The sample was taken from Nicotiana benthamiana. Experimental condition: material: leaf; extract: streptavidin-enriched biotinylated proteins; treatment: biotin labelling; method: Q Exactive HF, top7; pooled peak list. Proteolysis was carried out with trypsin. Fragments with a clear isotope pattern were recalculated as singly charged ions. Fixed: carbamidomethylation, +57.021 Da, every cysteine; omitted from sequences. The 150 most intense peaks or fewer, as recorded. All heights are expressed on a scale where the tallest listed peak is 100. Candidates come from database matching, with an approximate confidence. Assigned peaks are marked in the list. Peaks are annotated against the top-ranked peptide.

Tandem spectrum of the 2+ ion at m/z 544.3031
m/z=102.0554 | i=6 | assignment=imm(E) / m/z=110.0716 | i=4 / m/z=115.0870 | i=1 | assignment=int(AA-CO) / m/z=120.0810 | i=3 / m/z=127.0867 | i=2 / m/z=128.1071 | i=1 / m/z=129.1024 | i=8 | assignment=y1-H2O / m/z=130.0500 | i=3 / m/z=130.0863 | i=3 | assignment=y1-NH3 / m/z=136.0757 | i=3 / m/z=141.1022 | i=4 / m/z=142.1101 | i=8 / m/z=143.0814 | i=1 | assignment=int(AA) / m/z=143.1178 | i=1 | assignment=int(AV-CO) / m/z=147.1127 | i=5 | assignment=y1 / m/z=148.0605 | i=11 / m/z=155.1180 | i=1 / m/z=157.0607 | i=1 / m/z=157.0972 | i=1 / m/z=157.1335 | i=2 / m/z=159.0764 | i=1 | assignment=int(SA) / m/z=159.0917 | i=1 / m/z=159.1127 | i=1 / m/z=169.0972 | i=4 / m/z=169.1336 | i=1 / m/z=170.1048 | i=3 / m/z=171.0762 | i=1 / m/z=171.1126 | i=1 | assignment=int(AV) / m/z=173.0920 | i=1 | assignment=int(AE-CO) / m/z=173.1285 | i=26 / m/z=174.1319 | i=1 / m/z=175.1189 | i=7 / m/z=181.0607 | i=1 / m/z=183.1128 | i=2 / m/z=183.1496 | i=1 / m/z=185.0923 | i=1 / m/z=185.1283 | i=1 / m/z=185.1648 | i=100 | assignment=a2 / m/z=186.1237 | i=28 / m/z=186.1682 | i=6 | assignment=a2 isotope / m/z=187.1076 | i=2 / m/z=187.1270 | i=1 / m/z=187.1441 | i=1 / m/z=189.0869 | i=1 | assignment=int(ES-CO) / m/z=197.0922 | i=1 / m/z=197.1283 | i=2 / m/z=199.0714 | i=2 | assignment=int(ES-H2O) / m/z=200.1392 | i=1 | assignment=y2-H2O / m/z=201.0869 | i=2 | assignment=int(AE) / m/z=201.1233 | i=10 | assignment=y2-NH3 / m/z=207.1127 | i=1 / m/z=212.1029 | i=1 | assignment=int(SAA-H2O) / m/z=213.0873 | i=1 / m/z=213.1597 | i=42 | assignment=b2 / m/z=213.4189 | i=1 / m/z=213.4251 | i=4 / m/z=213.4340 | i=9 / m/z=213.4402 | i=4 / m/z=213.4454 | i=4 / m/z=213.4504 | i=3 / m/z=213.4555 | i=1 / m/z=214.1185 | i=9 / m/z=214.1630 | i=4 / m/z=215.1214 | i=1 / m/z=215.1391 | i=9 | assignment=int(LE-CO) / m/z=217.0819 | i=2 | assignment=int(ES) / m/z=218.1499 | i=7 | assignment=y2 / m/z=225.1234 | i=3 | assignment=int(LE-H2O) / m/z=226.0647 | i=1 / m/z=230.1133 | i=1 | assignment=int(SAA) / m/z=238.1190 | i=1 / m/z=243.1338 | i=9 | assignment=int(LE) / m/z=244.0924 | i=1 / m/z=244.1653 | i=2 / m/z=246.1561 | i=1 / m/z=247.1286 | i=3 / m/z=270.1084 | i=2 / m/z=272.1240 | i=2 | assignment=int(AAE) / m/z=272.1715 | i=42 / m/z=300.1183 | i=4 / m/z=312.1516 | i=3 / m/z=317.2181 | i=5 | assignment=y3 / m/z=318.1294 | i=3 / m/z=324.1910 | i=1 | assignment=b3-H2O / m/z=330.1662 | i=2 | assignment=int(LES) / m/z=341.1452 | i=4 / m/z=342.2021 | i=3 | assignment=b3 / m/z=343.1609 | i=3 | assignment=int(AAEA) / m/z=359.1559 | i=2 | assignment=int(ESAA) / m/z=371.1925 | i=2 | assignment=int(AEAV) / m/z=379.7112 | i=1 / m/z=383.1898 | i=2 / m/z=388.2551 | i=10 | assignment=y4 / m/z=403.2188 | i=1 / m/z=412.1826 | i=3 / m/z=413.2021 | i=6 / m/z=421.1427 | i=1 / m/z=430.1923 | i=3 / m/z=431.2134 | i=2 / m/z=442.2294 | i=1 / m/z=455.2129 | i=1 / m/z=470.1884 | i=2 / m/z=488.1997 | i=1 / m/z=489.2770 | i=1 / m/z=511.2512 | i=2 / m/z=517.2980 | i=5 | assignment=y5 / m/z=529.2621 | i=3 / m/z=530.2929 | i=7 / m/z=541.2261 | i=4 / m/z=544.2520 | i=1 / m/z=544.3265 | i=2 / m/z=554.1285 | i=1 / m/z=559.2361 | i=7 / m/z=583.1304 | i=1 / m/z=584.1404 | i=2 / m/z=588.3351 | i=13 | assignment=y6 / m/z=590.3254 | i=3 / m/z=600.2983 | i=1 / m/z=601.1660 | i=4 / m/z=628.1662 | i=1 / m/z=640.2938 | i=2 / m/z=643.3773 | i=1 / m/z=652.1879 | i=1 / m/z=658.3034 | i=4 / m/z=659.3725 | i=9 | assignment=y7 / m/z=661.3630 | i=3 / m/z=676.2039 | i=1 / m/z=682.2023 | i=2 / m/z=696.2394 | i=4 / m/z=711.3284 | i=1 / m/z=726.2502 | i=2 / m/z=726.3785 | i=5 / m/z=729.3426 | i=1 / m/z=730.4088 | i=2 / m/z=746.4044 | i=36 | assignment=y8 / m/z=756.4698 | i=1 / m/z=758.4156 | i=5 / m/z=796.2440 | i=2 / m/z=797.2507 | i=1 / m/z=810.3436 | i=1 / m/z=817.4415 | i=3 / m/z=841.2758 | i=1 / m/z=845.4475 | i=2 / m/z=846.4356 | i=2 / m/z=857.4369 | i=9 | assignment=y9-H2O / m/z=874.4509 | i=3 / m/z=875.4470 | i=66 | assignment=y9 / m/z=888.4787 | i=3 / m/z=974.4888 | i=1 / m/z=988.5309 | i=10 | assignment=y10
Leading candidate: VLESAAEAVAK
Reliability: 99%
Close rivals: none found
Mods: none
Cleavages seen: 10 of 10
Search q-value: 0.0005
Observed mass: 1086.592 Da
Order not shown by the fragments: none